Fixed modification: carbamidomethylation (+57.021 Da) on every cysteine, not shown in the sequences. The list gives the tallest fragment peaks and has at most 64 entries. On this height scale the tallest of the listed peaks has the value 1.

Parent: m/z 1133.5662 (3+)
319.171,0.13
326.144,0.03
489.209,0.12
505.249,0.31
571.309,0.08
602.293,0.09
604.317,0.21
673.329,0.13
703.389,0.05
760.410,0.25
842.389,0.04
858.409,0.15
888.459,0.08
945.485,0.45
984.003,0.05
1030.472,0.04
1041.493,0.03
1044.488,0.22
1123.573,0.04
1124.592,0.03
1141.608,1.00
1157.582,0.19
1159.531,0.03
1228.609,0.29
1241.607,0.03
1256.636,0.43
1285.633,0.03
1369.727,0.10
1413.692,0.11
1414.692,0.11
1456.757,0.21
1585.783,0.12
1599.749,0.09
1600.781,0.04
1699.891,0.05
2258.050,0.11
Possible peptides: {"STHYIAGQWLAGQGETLESLDPVGQGVVWSGR": "99%"}
Modified residues: none
Molecular formula: C151H228N42O48
Monoisotopic mass: 3397.6691 Da
Mass error: +2.3 ppm
Explained intensity: 94%
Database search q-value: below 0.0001
From protein: N-succinylglutamate 5-semialdehyde dehydrogenase (astD, O50174)
Protein positions: 2-33
Protein's organism: Pseudomonas aeruginosa
Neutral mass: 3397.677 Da
Stretches of unproven order: S1-H3, G7-Q8, G14-E15, T16-L17, P22-V23, S30-R32
Assignments: 319.171 is y(3) | 326.144 is b(3) | 489.209 is b(4) | 505.249 is y(4) | 571.309 is y(11)^2 | 602.293 is b(5) | 604.317 is y(5) | 673.329 is b(6) | 703.389 is y(6) | 760.410 is y(7) | 842.389 is b(16)-NH3^2 | 858.409 is b(8) | 888.459 is y(8) | 945.485 is y(9) | 1044.488 is b(9) | 1124.592 is y(11)-NH3 | 1141.608 is y(11) | 1157.582 is b(10) | 1228.609 is b(11) | 1256.636 is y(12) | 1285.633 is b(12) | 1369.727 is y(13) | 1413.692 is b(13) | 1414.692 is b(13) 13C | 1456.757 is y(14) | 1585.783 is y(15) | 1599.749 is b(15) | 2258.050 is b(21)

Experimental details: Organism: Pseudomonas aeruginosa PAO1. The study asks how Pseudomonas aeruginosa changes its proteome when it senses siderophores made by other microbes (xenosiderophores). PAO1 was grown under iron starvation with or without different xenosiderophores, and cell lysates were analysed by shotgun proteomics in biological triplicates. Sample conditions: strain: PAO1; material: cell lysate; medium: iron-starvation medium. Enzymatic digestion was performed using trypsin. The instrument was Q Exactive.